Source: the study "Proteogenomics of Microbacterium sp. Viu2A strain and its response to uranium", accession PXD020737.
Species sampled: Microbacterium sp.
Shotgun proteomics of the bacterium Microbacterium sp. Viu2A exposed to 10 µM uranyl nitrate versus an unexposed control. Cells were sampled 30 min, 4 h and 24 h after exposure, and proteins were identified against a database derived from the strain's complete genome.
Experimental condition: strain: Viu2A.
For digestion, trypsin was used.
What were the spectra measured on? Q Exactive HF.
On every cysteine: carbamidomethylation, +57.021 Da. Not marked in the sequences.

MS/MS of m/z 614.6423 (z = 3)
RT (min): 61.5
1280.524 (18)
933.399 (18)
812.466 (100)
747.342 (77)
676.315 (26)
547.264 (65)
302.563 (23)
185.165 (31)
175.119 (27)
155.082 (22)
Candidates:
* LVDRTGLGPGEAEAWDR (prob. 0.90)
Elemental formula: C79H124N24O27 | Monoisotopic mass: 1840.9068 Da | Error: -0.9 ppm | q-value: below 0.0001 | Order taken from the database: L1-G8, G10-E11, A14-D16
Fragment annotation: y1 at 175.12, y4 at 547.26, y5 at 676.32, y6 at 747.34, y8 at 933.40, b8 at 812.47, a2 at 185.17, int(GP) at 155.08